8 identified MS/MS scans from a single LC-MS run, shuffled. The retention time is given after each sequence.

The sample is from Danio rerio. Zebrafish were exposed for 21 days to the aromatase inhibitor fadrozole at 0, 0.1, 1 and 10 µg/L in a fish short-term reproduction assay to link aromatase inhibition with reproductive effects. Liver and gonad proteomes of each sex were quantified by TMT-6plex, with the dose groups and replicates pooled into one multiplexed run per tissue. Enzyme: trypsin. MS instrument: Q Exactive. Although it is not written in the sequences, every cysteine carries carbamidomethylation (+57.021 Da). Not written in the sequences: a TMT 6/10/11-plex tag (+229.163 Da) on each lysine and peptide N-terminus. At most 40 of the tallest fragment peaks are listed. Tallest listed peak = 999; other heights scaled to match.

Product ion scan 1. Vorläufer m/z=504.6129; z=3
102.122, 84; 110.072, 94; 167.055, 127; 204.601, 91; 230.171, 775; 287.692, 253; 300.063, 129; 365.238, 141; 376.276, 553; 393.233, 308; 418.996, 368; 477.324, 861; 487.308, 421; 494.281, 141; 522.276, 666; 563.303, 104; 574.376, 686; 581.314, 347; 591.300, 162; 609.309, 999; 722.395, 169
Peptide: YESLTDPTK (very high)
What each peak is:
  230.17 cleaved tag
  287.69 y3^2
  365.24 a1
  376.28 y1
  393.23 b1
  477.32 y2
  494.28 a2
  522.28 b2
  574.38 y3
  581.31 a3
  591.30 b3-H2O
  609.31 b3
  722.40 b4
Retention time: 25.5 min

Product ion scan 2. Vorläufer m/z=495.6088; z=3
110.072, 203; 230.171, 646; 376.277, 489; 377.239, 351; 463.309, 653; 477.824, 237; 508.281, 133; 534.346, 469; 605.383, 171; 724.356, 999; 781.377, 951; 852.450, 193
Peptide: FMTDGVAASK (very high)
What each peak is:
  230.17 cleaved tag
  376.28 y1
  377.24 b1
  463.31 y2
  508.28 b2
  534.35 y3
  605.38 y4
  724.36 b4
  781.38 b5
Retention time: 33.7 min

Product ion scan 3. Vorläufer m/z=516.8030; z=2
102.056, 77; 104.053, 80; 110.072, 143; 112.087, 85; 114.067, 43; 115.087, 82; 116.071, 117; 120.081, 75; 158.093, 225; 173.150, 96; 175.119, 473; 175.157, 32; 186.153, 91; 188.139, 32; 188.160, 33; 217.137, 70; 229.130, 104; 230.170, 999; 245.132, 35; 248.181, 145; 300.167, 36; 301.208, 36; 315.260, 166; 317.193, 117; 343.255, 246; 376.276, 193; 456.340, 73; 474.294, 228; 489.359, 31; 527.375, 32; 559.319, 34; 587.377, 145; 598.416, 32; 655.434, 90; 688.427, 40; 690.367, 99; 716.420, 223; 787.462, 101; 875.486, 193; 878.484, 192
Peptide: IMLEAAR (very high)
What each peak is:
  102.06 immonium E
  104.05 immonium M
  112.09 immonium R-NH3
  158.09 y1-NH3
  175.12 y1
  217.14 int. ML-CO
  229.13 y2-NH3
  230.17 cleaved tag
  245.13 int. ML
  300.17 y3-NH3
  315.26 a1
  317.19 y3
  343.26 b1
  474.29 b2
  559.32 y5
  587.38 b3
  688.43 a4
  690.37 y6
  716.42 b4
  787.46 b5
Retention time: 28.5 min

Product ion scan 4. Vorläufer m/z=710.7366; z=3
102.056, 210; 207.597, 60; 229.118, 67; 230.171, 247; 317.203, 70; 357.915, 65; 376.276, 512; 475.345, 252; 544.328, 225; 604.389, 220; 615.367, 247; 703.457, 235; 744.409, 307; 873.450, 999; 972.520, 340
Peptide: SINAEEVVAGDLVEVK (very high)
What each peak is:
  102.06 immonium E
  229.12 int. EV
  230.17 cleaved tag
  317.20 b1
  376.28 y1
  475.35 y2
  544.33 b3
  604.39 y3
  615.37 b4
  703.46 y4
  744.41 b5
  873.45 b6
  972.52 b7
Retention time: 78.2 min

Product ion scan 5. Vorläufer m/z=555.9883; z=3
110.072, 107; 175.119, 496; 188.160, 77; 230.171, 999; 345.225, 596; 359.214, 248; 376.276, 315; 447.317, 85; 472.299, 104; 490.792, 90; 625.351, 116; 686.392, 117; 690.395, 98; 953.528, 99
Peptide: ELVDKYDGLR (very high)
What each peak is:
  175.12 y1
  230.17 cleaved tag
  345.23 y3
  359.21 b1
  472.30 b2
  490.79 y6^2
  686.39 b4
Retention time: 31.6 min

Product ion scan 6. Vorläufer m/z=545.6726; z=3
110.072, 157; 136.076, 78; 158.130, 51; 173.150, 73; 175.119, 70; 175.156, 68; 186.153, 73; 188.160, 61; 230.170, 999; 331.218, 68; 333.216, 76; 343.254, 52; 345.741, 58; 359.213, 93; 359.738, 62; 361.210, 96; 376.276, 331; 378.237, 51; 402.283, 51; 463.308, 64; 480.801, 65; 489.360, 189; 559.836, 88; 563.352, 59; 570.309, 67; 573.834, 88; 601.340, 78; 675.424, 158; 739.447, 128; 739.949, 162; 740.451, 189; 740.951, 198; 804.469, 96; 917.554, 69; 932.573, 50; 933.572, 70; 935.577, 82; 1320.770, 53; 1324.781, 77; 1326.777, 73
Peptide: MKLEGELK (very high)
What each peak is:
  230.17 cleaved tag
  333.22 a1
  359.74 b2^2
  361.21 b1
  376.28 y1
  480.80 b4^2
  489.36 y2
  573.83 b6^2
  675.42 y4
  804.47 y5
  917.55 y6
Retention time: 27.6 min

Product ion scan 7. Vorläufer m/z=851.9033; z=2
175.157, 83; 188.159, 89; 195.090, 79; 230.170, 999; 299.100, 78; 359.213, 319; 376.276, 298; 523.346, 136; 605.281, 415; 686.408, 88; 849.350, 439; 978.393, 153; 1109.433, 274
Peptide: EMDEDEMAFK (very high)
What each peak is:
  230.17 cleaved tag
  359.21 b1
  376.28 y1
  523.35 y2
  605.28 b3
  849.35 b5
  978.39 b6
  1109.43 b7
Retention time: 35.9 min

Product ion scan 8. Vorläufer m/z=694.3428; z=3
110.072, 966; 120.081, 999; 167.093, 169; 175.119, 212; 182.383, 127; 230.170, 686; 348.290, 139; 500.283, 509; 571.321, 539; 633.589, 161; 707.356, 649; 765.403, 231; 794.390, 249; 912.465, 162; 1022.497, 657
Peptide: QSFDSLDFFGHAPVER (very high)
What each peak is:
  110.07 immonium H
  120.08 immonium F
  175.12 y1
  230.17 cleaved tag
  500.28 y4
  571.32 y5
  707.36 b4
  765.40 y7
  794.39 b5
  912.47 y8
  1022.50 b7
Retention time: 72.2 min